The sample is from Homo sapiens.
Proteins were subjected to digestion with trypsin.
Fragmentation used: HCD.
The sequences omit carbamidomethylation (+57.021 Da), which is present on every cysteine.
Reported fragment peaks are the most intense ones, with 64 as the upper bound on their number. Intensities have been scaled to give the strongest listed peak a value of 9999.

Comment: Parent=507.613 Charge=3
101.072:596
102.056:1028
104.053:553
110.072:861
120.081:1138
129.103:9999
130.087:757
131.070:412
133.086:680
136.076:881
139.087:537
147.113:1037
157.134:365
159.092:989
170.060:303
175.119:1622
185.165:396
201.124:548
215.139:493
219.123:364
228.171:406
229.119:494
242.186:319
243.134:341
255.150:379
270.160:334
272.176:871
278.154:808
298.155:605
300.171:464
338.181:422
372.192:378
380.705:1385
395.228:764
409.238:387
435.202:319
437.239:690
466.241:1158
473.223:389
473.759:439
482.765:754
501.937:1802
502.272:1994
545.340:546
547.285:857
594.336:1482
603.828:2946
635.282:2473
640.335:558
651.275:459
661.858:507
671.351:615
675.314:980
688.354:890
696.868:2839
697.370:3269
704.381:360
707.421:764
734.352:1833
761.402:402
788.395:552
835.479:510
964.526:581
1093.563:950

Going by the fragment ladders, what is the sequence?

The precursor m/z of 507.613 at charge 3+ translates to a neutral mass of 1519.817 Da.

The y ions, taken from the C-terminus, build up from water plus a proton (19.018):
y1 175.119: +156.101 = R
y2 338.181: +163.062 = Y
y3 466.241: +128.060 = Q
y4 594.336: +128.095 = K
y5 707.421: +113.085 = L/I
y6 835.479: +128.058 = Q
y7 964.526: +129.047 = E
y8 1093.563: +129.037 = E
Last y ion to MH+: 427.26 = a gap, left open

These steps get as far as {427.26}EEQLKQYR, leaving the gaps open. L = Leu or Ile.

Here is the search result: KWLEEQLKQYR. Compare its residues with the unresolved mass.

- KWL: calculated 427.258, observed 427.26
Peptide mass: 1519.815 Da (calculated).

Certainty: 99%
Fragment matches:
101.072,imm(Q)
102.056,imm(E)
136.076,imm(Y)
159.092,imm(W)
175.119,y1
298.155,b2-NH3
338.181,y2
466.241,y3
473.759,y7-H2O(2+)
482.765,y7(2+)
501.937,prec-NH3(3+)
502.272,prec-NH3(3+) iso1
547.285,y8(2+)
594.336,y4
603.828,y9(2+)
688.354,y10-NH3(2+)
696.868,y10(2+)
697.370,y10(2+) iso1
707.421,y5
835.479,y6
964.526,y7
1093.563,y8